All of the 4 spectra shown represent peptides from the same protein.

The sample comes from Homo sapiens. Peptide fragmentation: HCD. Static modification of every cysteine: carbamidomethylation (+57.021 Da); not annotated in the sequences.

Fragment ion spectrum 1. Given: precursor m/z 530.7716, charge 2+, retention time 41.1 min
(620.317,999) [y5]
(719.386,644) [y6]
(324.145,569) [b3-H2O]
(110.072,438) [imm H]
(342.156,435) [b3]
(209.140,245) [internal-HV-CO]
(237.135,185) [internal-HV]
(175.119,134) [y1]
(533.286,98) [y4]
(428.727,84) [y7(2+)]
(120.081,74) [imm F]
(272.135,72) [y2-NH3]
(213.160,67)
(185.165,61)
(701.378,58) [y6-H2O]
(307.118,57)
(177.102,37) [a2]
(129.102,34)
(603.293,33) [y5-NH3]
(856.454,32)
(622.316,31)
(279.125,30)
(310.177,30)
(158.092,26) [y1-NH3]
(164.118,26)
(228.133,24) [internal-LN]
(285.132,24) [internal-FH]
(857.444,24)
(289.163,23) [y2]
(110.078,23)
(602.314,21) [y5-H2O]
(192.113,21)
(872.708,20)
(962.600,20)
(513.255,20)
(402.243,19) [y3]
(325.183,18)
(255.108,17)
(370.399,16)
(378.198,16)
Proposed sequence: GFHVSMLNR
Estimated confidence: 99%
Other contenders: none

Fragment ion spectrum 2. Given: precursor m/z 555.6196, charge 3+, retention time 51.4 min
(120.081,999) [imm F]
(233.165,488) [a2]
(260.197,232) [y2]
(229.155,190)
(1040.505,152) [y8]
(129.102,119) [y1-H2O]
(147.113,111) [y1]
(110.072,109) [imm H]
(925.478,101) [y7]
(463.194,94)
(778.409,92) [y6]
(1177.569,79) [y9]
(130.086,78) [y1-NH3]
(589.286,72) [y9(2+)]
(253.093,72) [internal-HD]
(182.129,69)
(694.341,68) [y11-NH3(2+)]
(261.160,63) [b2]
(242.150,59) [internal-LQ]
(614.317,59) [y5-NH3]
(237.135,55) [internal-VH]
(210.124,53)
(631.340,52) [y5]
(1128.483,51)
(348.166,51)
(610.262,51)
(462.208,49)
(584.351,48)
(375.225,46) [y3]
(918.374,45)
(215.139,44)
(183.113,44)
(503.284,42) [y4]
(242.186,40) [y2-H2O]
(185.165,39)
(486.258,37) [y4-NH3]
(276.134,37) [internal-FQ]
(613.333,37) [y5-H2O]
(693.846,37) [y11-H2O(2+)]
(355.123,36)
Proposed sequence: FLQVHDFFQQDLK
Estimated confidence: 99%
Other contenders: none

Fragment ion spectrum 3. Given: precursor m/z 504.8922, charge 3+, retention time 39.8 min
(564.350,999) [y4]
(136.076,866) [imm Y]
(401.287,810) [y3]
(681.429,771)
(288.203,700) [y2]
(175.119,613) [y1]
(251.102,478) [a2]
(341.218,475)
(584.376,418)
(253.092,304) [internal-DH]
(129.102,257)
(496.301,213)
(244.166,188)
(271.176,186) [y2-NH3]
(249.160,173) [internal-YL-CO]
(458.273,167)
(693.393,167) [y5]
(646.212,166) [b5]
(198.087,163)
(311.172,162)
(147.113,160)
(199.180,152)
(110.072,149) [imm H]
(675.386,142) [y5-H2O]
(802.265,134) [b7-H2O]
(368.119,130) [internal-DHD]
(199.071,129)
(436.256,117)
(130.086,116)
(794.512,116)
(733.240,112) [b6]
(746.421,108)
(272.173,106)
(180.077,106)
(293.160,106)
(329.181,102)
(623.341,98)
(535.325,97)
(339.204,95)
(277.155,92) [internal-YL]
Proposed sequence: DYDHDSSEYLLR
Estimated confidence: 99%
Other contenders: none

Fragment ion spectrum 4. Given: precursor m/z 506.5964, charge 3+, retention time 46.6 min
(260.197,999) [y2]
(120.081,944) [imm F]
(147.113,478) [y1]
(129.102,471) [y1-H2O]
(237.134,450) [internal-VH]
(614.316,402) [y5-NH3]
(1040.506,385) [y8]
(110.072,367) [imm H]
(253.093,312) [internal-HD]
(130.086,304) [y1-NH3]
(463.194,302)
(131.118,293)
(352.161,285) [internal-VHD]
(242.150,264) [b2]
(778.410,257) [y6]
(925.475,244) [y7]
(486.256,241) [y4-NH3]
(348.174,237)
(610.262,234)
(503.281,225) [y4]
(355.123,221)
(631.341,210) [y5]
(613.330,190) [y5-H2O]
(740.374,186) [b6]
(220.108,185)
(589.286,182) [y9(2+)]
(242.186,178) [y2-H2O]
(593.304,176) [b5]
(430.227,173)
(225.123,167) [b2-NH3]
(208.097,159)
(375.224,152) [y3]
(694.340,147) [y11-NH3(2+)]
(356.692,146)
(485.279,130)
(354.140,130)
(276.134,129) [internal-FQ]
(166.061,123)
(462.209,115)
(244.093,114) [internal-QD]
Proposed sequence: LQVHDFFQQDLK
Estimated confidence: 99%
Other contenders: none

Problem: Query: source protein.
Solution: Voltage-dependent calcium channel gamma-4 subunit (CACNG4, Q9UBN1).

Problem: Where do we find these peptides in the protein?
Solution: DYDHDSSEYLLR (91-102), FLQVHDFFQQDLK (300-312), LQVHDFFQQDLK (301-312), GFHVSMLNR (314-322).

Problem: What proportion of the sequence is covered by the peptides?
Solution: Out of 327 residues, 34; that is 10%.